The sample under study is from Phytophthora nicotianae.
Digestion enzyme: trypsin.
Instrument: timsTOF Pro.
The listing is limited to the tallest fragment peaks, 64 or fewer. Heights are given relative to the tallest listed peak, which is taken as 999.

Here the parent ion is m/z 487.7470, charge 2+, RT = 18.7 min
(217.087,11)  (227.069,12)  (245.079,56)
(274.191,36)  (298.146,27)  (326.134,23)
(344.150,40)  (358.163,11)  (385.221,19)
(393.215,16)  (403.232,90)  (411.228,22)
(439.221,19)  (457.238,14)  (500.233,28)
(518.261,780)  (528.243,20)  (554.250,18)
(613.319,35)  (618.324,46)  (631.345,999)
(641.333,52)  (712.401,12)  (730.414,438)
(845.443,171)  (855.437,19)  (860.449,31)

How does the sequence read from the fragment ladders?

The precursor, m/z 487.7470 with charge state 2+, has neutral mass 973.479 Da.

With water plus a proton (19.018) as the starting point, the y ladder from the C-terminus reads:
y2 274.191: +255.173 = tentatively R + V, order unknown
y3 403.232: +129.041 = E
y4 518.261: +115.029 = D
y5 631.345: +113.084 = L/I
y6 730.414: +99.069 = V
y7 845.443: +115.029 = D
Spacing between the final y ion and MH+: 129.04 = E

b series, read from the N-terminus, starting from a proton (1.007):
b2 245.079: +244.072 = tentatively D + E, or M(+15.99) + P, order unknown
b3 344.150: +99.071 = V
b4 457.238: +113.088 = L/I

Reading, N- to C-terminus: EDVLDE<255.173> (unresolved stretches are given as masses). I and L are not distinguished.

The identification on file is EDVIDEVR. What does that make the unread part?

255.173: VR, 255.170 by calculation
Its calculated mass is 973.472 Da, and the precursor gives 973.479.

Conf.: 0.99
Peak annotations: 274.191 [y2] | 403.232 [y3] | 518.261 [y4] | 631.345 [y5] | 730.414 [y6] | 845.443 [y7] | 245.079 [b2] | 344.150 [b3] | 457.238 [b4] | 385.221 [y3-18] | 712.401 [y6-18] | 227.069 [b2-18] | 326.134 [b3-18] | 439.221 [b4-18] | 554.250 [b5-18] | 217.087 [a2] | 358.163 [int IDE]